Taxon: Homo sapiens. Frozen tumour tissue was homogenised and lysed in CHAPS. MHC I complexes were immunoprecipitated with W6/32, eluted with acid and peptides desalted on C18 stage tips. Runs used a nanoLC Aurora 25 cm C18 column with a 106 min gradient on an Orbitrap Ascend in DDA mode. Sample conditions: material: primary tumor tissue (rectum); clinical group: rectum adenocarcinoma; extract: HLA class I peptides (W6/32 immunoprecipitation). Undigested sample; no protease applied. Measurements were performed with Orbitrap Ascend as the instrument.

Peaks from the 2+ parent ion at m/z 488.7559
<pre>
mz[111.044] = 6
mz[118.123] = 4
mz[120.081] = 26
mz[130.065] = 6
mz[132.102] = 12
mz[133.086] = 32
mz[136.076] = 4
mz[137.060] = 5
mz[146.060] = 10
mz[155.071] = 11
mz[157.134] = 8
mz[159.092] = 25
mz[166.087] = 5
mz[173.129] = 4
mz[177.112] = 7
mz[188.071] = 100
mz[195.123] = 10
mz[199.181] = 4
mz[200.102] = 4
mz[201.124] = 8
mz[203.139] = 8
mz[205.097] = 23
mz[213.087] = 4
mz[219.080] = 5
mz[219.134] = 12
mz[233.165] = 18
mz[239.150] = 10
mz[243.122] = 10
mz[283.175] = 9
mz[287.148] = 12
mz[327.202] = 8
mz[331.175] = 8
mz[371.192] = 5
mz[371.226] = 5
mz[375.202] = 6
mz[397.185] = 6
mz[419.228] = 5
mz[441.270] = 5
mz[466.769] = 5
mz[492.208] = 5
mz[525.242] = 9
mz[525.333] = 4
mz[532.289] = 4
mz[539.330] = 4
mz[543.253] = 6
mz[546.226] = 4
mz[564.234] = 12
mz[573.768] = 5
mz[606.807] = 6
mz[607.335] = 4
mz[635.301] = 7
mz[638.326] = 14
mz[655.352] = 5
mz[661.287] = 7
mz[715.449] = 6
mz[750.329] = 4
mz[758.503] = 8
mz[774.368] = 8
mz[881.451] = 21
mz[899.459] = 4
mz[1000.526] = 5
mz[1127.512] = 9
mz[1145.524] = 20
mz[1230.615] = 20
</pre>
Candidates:
#1 M[Oxidation]VSTEPLAL	90%
Modified residues: oxidation on M1 | Precursor error: +2.6 ppm | Explained intensity: 8% | Neutral mass: 975.497 Da
Identified fragments: 132.102 y1 | 203.139 y2 | 371.192 b4-CH4SO | 546.226 b5-H2O | 564.234 b5 | 661.287 b6 | 774.368 b7